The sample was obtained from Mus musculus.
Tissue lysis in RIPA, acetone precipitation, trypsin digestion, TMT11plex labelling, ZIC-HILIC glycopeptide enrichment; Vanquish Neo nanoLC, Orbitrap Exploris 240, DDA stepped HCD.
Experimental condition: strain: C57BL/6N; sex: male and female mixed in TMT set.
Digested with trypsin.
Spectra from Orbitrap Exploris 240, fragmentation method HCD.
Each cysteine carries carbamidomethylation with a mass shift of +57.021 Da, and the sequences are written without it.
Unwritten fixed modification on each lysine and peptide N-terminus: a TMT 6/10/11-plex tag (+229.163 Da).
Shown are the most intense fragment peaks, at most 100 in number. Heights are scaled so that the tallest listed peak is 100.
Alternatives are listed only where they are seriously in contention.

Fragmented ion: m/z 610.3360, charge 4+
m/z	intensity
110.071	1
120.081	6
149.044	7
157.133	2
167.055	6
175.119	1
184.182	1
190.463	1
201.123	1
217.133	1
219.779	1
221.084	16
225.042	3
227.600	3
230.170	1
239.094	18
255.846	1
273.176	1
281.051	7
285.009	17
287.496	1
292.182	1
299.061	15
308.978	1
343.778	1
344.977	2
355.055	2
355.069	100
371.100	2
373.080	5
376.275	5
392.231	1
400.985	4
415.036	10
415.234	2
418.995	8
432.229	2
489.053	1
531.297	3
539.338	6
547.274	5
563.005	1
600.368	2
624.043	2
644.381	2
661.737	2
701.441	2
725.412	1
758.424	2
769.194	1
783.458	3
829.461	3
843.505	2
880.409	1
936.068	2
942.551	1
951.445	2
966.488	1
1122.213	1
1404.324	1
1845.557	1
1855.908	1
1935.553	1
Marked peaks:
y1	376.275
y2	539.338
y4	783.458
y4^2	392.231
b2	432.229
b3	531.297
b4	644.381
b5	758.424
b6	829.461
b7	942.551
imm(F)	120.081
tag ion	230.170
Match: SDVLNALEEVIENPFYK (good)
Modified residues: only the fixed ones; Theoretical neutral mass: 2437.3146 Da; Backbone bonds with an ion: 9 of 16; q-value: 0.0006; Observed mass: 2437.315 Da; Order taken from the database: S1-D2, E8-N13, P14-F15